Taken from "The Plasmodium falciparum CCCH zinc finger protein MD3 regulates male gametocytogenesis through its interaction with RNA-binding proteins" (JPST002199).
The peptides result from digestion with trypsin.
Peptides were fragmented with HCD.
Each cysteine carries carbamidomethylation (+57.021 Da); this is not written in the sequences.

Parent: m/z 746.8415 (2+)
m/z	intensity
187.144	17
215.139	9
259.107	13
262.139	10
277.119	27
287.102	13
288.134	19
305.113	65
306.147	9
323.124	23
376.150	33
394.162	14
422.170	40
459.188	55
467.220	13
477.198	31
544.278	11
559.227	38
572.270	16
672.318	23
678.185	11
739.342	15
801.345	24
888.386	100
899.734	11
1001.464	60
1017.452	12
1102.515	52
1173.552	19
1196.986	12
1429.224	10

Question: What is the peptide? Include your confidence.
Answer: {"GTFADLSELHCDK": 0.99}

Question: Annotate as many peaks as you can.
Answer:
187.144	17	?
215.139	9	?
259.107	13	?
262.139	10	y2
277.119	27	?
287.102	13	?
288.134	19	b3-H2O
305.113	65	?
306.147	9	b3
323.124	23	?
376.150	33	?
394.162	14	?
422.170	40	y3
459.188	55	?
467.220	13	int(SELH)
477.198	31	?
544.278	11	?
559.227	38	y4
572.270	16	?
672.318	23	y5
678.185	11	?
739.342	15	?
801.345	24	y6
888.386	100	y7
899.734	11	?
1001.464	60	y8
1017.452	12	?
1102.515	52	?
1173.552	19	?
1196.986	12	?
1429.224	10	?

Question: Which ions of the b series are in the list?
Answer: b3.